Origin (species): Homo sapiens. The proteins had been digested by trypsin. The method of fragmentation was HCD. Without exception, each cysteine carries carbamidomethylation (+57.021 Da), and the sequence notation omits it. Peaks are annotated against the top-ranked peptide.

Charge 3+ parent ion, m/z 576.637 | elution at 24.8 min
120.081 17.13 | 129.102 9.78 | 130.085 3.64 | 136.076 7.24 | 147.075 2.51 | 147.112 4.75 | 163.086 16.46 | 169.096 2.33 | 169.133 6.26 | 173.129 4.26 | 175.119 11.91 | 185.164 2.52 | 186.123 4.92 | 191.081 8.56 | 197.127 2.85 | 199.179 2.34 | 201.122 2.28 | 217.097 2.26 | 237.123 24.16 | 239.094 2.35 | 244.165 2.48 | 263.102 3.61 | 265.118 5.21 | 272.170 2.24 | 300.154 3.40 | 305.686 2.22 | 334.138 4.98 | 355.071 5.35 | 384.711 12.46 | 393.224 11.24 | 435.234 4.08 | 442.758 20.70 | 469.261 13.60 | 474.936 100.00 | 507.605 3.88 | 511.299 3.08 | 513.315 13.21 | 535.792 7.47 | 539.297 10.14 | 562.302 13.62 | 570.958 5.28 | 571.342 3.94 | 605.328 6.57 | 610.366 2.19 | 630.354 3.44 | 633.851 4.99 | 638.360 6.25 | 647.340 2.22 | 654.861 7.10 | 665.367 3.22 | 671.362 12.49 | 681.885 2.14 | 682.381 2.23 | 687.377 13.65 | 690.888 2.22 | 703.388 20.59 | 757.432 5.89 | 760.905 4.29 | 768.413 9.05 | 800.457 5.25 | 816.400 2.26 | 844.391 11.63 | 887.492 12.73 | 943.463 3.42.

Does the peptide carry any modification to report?
Yes. To report: carbamylation on the N-terminus.

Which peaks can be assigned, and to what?
474.94 [y12³⁺]; 442.76 [y7²⁺]; 703.39 [y12-NH3²⁺]; 120.08 [F immonium]; 163.09 [a1]; 671.36 [y5-NH3]; 384.71 [y6-NH3²⁺]; 175.12 [y1]; 844.39 [b7]; 393.22 [y6²⁺]; 539.30 [int(PVRGE)]; 768.41 [y6-NH3]; 191.08 [b1]; 535.79 [y9²⁺]; 136.08 [Y immonium]; 654.86 [y11-NH3²⁺]; 605.33 [y10-NH3²⁺]; 638.36 [int(PVRGEV)]; 570.96 [precursor-NH3³⁺]; 760.91 [y13-NH3²⁺]; 435.23 [y3]; 943.46 [b8]; 816.40 [a7]; 272.17 [y2]; 647.34 [b11²⁺]

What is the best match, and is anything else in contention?
1. [Carbamyl]-FDPVRGEVPPRYPR - 99%